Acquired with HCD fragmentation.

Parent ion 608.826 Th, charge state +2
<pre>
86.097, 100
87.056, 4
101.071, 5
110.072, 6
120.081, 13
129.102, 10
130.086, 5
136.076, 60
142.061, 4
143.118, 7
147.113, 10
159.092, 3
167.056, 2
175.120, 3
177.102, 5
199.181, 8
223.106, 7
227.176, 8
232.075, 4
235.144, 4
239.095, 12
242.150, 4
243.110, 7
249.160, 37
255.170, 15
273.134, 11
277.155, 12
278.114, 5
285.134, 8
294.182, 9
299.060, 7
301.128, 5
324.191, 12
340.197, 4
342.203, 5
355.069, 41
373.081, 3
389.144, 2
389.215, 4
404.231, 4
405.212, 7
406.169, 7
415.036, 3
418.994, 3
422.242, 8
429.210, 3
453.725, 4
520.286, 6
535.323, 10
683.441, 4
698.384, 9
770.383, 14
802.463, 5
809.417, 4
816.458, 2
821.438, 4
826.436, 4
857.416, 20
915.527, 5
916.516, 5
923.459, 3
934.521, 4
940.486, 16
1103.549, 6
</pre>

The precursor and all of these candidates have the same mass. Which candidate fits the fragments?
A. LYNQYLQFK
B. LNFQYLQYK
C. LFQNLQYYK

A, sequence LYNQYLQFK.

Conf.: probable
Annotation:
86.097,immonium L/I
87.056,immonium N
101.071,immonium Q
120.081,immonium F
129.102,y1-H2O
130.086,y1-NH3
136.076,immonium Y
147.113,y1
242.150,int LQ
243.110,int NQ
249.160,a2
277.155,b2
278.114,int YN
294.182,y2
389.215,int LQF
404.231,y3-H2O
405.212,y3-NH3
406.169,int YNQ
422.242,y3
535.323,y4
698.384,y5
809.417,y6-NH3
826.436,y6
923.459,b7
940.486,y7
1103.549,y8